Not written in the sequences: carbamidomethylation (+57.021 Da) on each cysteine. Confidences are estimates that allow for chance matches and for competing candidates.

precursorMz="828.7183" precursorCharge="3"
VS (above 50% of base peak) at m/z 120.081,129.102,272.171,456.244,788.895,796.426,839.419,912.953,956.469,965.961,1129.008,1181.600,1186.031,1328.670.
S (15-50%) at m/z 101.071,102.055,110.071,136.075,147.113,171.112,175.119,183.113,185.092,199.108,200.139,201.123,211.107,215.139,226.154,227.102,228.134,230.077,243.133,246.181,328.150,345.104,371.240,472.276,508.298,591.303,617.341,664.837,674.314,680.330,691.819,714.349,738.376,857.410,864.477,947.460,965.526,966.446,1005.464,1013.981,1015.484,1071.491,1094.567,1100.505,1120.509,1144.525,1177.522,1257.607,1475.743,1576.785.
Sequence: INDDDSFTTFFSETGNGKHVPR
Reliability: 0.99
Modifications: none | Monoisotopic mass: 2483.1353 Da | Error: -0.9 ppm | Intensity explained: 58% | Bonds covered: 18 of 21 | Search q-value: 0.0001 | Protein's organism: Homo sapiens | Precursor neutral mass: 2483.133 Da | Order taken from the database: G15-K18
Peak assignments: 102.055 is immonium E | 110.071 is immonium H | 120.081 is immonium F | 175.119 is y1 | 200.139 is a2 | 211.107 is b2-NH3 | 228.134 is b2 | 230.077 is ND internal | 272.171 is y2 | 345.104 is NDD internal | 371.240 is y3 | 508.298 is y4 | 591.303 is y11(2+) | 664.837 is y12(2+) | 738.376 is y13(2+) | 788.895 is y14(2+) | 839.419 is y15(2+) | 864.477 is y8 | 912.953 is y16(2+) | 947.460 is y17-H2O(2+) | 956.469 is y17(2+) | 965.526 is y9 | 1005.464 is y18-NH3(2+) | 1013.981 is y18(2+) | 1071.491 is y19(2+) | 1094.567 is y10 | 1129.008 is y20(2+) | 1177.522 is y21-NH3(2+) | 1181.600 is y11 | 1186.031 is y21(2+) | 1328.670 is y12 | 1475.743 is y13 | 1576.785 is y14

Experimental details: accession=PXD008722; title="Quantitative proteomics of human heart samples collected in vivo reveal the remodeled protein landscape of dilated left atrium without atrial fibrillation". This sample is of Homo sapiens origin. Recorded for this sample: material: right atrium biopsy; clinical group: mitral valve regurgitation; fraction: 4. Cleaved with trypsin. Instrument: Q Exactive; fragmentation: HCD.